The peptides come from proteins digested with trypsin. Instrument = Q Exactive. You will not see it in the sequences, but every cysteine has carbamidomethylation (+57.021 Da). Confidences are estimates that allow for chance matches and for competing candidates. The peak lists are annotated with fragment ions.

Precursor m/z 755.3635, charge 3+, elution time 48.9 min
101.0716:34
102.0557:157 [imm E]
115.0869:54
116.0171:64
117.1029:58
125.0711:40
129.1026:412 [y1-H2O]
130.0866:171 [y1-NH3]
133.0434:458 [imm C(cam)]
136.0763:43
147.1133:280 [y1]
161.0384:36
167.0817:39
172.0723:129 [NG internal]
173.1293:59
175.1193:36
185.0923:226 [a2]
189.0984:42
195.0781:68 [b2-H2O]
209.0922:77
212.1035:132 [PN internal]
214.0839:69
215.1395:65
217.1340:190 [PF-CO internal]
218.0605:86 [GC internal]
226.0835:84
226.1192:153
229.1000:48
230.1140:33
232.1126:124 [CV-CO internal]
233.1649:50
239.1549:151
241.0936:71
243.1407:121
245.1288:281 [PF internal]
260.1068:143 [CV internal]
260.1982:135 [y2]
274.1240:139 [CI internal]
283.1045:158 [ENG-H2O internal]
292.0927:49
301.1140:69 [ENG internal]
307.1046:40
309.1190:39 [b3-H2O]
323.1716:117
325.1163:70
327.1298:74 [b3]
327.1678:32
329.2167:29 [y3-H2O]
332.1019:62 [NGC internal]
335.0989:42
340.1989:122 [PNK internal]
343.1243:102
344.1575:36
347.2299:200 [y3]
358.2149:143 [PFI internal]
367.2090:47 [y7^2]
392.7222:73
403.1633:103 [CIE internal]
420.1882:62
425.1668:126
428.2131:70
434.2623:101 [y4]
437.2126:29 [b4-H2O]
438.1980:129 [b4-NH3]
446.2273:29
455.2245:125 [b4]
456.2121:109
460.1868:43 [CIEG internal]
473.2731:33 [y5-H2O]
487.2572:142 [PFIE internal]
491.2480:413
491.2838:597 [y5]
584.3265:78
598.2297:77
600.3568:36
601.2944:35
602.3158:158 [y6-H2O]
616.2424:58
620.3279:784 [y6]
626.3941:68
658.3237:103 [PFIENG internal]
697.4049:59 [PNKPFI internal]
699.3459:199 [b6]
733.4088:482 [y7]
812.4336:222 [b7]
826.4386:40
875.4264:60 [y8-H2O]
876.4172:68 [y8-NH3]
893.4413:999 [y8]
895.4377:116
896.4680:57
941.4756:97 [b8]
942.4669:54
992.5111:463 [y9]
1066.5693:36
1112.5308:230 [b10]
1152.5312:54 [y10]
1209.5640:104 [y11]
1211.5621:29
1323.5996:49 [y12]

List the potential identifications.
#1 DPNKPFIENGCVCIEGSSIK	99%

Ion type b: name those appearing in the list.
b3, b4, b6, b7, b8 and b10.

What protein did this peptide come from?
Selenium metabolism protein SsnA (HMPREF9195_02063, A0AA87NQC9, Treponema medium), residues 13 to 32.

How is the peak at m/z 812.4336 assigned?
The peak at m/z 812.4336 is the ion b7, which here means the first 7 residues (DPNKPFI), charge 1+.

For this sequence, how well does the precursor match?
m/z calculated: 755.3610. Resulting error: +3.3 ppm.